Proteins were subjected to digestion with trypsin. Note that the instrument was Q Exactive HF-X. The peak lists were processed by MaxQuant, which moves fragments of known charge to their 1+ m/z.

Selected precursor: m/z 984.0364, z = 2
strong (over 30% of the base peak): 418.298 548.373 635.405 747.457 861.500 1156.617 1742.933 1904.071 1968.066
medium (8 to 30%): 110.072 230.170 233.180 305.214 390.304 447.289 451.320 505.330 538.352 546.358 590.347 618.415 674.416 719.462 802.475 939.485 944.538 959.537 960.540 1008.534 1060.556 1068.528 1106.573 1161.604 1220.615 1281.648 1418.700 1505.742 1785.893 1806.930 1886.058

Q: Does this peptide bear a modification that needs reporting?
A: Yes, a TMTpro tag on the N-terminus, oxidation on M7 and a TMTpro tag on K12.

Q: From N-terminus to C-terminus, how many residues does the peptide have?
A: Its length is 12 residues.

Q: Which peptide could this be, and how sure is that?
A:
  (+304.21)-LSLEPDM(+15.99)PESPK(+304.21), 99%

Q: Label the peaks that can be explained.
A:
451.32  y1
548.37  y2
635.41  y3
861.50  y5
1008.53  y6
1220.62  y8
418.30  b1
505.33  b2
618.42  b3
747.46  b4
959.54  b6
1106.57  b7
944.54  y6-CH4SO
1156.62  y8-CH4SO
390.30  a1
719.46  a4
305.21  tag ion
960.54  b6 iso1

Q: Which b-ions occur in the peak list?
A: b1, b2, b3, b4, b6 and b7.

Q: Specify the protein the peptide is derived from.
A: von Willebrand factor A domain-containing protein 8 (VWA8, A0A9F2NQF7), residues 1110 to 1121.

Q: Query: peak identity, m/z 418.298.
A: m/z 418.298, ion b1, the first residue (L), charge 1+.